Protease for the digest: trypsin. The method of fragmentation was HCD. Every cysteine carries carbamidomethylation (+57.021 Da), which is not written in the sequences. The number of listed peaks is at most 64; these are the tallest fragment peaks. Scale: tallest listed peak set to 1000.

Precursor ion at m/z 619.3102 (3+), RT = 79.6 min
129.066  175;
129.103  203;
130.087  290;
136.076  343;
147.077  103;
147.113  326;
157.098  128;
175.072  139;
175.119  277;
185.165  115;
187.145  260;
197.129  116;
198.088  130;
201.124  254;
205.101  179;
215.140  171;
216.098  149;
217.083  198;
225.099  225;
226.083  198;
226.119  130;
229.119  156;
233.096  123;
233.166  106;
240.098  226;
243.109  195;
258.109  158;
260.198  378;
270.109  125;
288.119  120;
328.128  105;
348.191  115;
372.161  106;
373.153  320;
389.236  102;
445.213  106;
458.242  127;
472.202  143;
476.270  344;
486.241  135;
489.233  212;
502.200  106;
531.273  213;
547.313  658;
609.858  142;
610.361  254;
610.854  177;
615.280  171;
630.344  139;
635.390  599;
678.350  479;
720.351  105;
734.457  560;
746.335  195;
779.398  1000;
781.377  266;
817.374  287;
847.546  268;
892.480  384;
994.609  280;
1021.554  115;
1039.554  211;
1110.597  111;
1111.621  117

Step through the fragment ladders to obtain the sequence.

Converting the precursor at m/z 619.3102 (3+) to neutral mass gives 1854.909 Da.

y ladder from the C-terminus, baseline water + proton = 19.018:
y1 147.113: +128.095 = K
y2 260.198: +113.085 = L/I
y3 389.236: +129.038 = E
y4 476.270: +87.034 = S
y5 547.313: +71.043 = A
y6 678.350: +131.037 = M
y7 779.398: +101.048 = T
y8 892.480: +113.082 = L/I
y9 1039.554: +147.074 = F
y10 1110.597: +71.043 = A
From: last y ion; to: whole peptide (MH+); difference: 745.32 = a gap that this step does not resolve

b fragments, read from the N-terminus, starting with one proton (1.007):
b2 175.072: +174.065 = maybe S + S
b ion 489.233: +314.161 = a gap consistent with K + W
b ion 746.335: +257.102 = a gap consistent with A + W, or C(+57.02) + P, or E + Q
b ion 817.374: +71.039 = A

Putting the steps together: [174.065 Da][314.161 Da][257.102 Da]AFLTMASELK. This is not a full sequence. L is written for L/I.

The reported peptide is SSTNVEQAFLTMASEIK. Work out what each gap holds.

Gap 174.065 -> SS (174.064)
Gap 314.161 -> TNV (314.159)
Gap 257.102 -> EQ (257.101)
Total: 1854.903 Da calculated, 1854.909 Da from the precursor.

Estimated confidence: almost certain
Peak identities:
147.113 y1+ +K
260.198 y2+ +I
389.236 y3+ +E
476.270 y4+ +S
547.313 y5+ +A
678.350 y6+ +M
779.398 y7+ +T
892.480 y8+ +L
1039.554 y9+ +F
1110.597 y10+ +A
175.072 b2+ +SS
489.233 b5+ +TNV
746.335 b7+ +EQ
817.374 b8+ +A
129.103 y1-H2O+
130.087 y1-NH3+
1021.554 y9-H2O+
258.109 b3-H2O+
472.202 b5-NH3+
147.077 a2+
270.109 int ASE-H2O
288.119 int ASE